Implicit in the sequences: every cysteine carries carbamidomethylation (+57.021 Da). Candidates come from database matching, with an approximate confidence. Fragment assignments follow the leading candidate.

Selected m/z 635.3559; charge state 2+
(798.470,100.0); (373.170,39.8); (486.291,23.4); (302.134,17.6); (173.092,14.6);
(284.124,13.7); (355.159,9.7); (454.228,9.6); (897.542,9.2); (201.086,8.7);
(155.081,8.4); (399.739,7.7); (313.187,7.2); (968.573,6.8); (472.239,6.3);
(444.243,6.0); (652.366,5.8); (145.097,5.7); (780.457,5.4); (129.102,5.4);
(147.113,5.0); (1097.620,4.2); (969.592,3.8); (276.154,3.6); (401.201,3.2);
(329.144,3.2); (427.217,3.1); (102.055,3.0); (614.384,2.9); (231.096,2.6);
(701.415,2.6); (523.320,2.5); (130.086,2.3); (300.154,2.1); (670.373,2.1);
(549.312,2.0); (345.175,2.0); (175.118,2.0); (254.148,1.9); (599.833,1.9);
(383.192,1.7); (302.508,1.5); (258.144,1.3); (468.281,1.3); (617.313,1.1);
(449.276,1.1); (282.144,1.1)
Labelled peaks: 147.113 y1, 276.154 y2, 486.291 y4, 614.384 y5, 701.415 y6, 798.470 y7, 399.739 y7++, 897.542 y8, 449.276 y8++, 968.573 y9, 1097.620 y10, 549.312 y10++, 599.833 y11++, 173.092 b2, 302.134 b3, 373.170 b4, 472.239 b5, 129.102 y1-H2O, 130.086 y1-NH3, 258.144 y2-H2O, 468.281 y4-H2O, 780.457 y7-H2O, 155.081 b2-H2O, 284.124 b3-H2O, 355.159 b4-H2O, 454.228 b5-H2O, 145.097 a2, 345.175 a4, 444.243 a5, 201.086 int. EA, 231.096 int. TE, 282.144 int. EAV-H2O, 300.154 int. EAV, 313.187 int. PSK, 401.201 int. TEAV, 523.320 int. PSKPI, 652.366 int. PSKPIE, 102.055 E immonium
Ranking: {"ATEAVPSKPIEK": 0.99}
PTMs: none | Elemental formula: C56H96N14O19 | Monoisotopic mass: 1268.6976 Da | Bonds covered: 10 of 11 | Source protein: Probable NADH dehydrogenase [ubiquinone] iron-sulfur protein 7, mitochondrial (A0A7M7QRQ9) | Protein positions: 40-51 | Species: Nasonia vitripennis | Cleavage: one end was not made by the enzyme

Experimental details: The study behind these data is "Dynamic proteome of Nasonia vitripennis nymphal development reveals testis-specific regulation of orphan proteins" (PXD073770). The sample derives from Nasonia vitripennis. The protein sample was treated with trypsin for digestion. Data were collected on Q Exactive HF.